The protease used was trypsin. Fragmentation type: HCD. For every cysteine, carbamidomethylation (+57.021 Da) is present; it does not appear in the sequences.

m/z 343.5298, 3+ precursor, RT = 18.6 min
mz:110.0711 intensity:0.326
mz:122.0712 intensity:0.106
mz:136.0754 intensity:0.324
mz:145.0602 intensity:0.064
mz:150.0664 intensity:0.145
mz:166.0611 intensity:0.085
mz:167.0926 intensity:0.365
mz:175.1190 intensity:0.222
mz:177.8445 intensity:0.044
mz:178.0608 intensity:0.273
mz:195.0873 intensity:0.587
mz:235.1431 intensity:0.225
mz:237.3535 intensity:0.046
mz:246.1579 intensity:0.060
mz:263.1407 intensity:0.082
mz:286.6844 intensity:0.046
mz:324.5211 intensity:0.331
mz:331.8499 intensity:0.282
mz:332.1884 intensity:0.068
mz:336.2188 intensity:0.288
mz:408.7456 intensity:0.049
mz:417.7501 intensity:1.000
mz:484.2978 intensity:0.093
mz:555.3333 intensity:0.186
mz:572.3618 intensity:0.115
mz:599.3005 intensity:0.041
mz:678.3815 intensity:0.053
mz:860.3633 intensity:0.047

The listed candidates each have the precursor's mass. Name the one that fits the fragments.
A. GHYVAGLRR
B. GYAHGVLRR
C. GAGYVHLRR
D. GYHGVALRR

GHYVAGLRR, candidate A.

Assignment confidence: very high
Matched peaks:
- y1+, 175.1190
- y5+, 572.3618
- y5++, 286.6844
- y6++, 336.2188
- y7++, 417.7501
- y8+++, 324.5211
- b2+, 195.0873
- y4-NH3+, 484.2978
- y5-NH3+, 555.3333
- a2+, 167.0926
- int(YV-CO), 235.1431
- int(YV), 263.1407
- Imm-H, 110.0711
- Imm-Y, 136.0754